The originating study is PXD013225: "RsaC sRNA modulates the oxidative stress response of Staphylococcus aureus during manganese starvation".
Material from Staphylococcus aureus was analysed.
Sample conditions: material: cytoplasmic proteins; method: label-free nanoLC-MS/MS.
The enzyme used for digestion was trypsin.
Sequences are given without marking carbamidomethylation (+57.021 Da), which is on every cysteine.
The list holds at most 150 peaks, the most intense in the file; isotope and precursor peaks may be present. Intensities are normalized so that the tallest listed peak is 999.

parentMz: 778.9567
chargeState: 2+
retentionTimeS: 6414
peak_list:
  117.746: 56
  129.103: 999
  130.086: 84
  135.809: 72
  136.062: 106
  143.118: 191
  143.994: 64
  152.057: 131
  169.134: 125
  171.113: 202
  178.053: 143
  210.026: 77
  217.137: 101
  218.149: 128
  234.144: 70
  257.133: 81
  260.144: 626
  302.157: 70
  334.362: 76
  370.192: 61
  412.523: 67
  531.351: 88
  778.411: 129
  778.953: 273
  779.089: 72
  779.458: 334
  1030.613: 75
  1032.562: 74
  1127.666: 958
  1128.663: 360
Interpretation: AVMKPVEGTILTVAK (fairly confident, 90%)
Formula: C70H125N17O20S | Share of listed intensity explained: 64% | Cleavages seen: 6 of 14 | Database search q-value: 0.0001 | Protein: Uncharacterized protein SAV1226 (SAV1226, Q99UP2) | Residues: 123-137 | Organism: Staphylococcus aureus | Measured neutral mass: 1555.899 Da | Residues the ladder does not order: A1-V2, V6-I10, L11-V13, A14-K15
Peak identities:
y2 218.15
y5 531.35
y10 1030.61
y11 1127.67
b2 171.11
b3 302.16
y1-H2O 129.10
y1-NH3 130.09
a2 143.12
parent++ 778.95
parent++ isotope 779.46
y11 isotope 1128.66